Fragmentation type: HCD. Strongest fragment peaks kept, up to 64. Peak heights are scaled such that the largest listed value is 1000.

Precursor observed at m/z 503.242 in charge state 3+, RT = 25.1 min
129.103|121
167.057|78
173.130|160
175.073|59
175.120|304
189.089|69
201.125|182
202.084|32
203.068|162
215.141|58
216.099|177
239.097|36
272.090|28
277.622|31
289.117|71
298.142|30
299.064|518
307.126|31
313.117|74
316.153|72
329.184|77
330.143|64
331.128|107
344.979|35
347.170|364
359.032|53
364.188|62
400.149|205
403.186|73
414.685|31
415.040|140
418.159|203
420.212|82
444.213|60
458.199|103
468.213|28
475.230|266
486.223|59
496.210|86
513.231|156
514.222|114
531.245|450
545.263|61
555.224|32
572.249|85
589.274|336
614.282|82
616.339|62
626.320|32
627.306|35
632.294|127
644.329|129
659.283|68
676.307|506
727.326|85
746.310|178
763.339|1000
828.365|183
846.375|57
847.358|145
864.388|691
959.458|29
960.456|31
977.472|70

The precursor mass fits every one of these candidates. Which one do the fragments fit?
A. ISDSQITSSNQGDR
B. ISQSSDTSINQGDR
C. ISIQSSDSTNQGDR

(A)
The b and y ion matches total 13 for A, 6 for B and 6 for C.

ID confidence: very high, 99%
Labelled peaks: 173.13 a2 | 175.07 SS internal | 175.12 y1 | 189.09 TS internal | 201.13 b2 | 202.08 SN internal | 203.07 SD internal | 215.14 IT internal | 216.10 SQ internal | 289.12 SSN internal | 298.14 b3-H2O | 313.12 DSQ-H2O internal | 316.15 b3 | 329.18 SQI internal | 330.14 y3-NH3 | 331.13 DSQ internal | 347.17 y3 | 403.19 b4 | 418.16 SDSQ internal | 444.21 DSQI internal | 458.20 y4-NH3 | 475.23 y4 | 513.23 b5-H2O | 514.22 b5-NH3 | 531.25 b5 | 572.25 y5-NH3 | 589.27 y5 | 616.34 a6 | 626.32 b6-H2O | 627.31 b6-NH3 | 644.33 b6 | 659.28 y6-NH3 | 676.31 y6 | 746.31 y7-NH3 | 763.34 y7 | 846.38 y8-H2O | 847.36 y8-NH3 | 864.39 y8 | 959.46 y9-H2O | 960.46 y9-H2O iso1 | 977.47 y9